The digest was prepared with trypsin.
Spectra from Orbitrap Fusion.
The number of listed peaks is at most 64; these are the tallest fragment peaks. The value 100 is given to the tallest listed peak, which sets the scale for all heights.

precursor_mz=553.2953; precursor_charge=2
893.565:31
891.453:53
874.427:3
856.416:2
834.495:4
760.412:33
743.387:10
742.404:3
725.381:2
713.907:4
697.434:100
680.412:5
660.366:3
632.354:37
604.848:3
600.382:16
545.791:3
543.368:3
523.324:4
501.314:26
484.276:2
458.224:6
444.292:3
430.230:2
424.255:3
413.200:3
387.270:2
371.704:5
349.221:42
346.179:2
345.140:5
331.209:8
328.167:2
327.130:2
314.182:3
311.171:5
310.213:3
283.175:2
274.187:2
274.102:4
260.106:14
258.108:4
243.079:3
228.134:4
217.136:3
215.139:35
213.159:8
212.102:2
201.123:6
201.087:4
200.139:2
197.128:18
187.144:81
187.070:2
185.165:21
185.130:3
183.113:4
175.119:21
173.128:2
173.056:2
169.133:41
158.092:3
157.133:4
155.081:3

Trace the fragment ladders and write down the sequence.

Taking the precursor at m/z 553.2953 with its charge of 2+, we get a neutral mass of 1104.576 Da.

y series, C-terminal residue first, counted from water plus a proton (19.018):
y1 175.119: +156.101 = R
y2 274.187: +99.068 = V
y3 331.209: +57.022 = G
y4 444.292: +113.083 = L/I
y5 501.314: +57.022 = G
y6 632.354: +131.040 = M
y7 760.412: +128.058 = Q
y8 891.453: +131.041 = M
Final y -> MH+: 214.13 = a gap consistent with L/I + T

In the b series, reading runs from the N-terminus and begins at a proton (1.007):
b2 215.139: +214.132 = a gap consistent with L/I + T
b3 346.179: +131.040 = M

What the steps support is [gap 214.132]MQMGLGVR; they leave the rest open. Mass does not tell L from I, so L stands for either.

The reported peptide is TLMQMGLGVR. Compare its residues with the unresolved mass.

TL accounts for the 214.132 gap (calc. 214.132).
The whole peptide comes to 1104.578 Da, against 1104.576 measured.

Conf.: firm
Ions assigned: 175.119 -> y1 | 274.187 -> y2 | 331.209 -> y3 | 444.292 -> y4 | 501.314 -> y5 | 632.354 -> y6 | 760.412 -> y7 | 891.453 -> y8 | 215.139 -> b2 | 346.179 -> b3 | 158.092 -> y1-NH3 | 314.182 -> y3-NH3 | 743.387 -> y7-NH3 | 874.427 -> y8-NH3 | 197.128 -> b2-H2O | 328.167 -> b3-H2O | 187.144 -> a2 | 228.134 -> int GLG | 260.106 -> int MQ
Likely interfering peptide: ISGEALMGDQGFGLHPPTVKR, charge 4, m/z 553.29; its peaks: 201.123 -> b2 | 458.224 -> b5 | 600.382 -> y5 | 697.434 -> y6 | 834.495 -> y7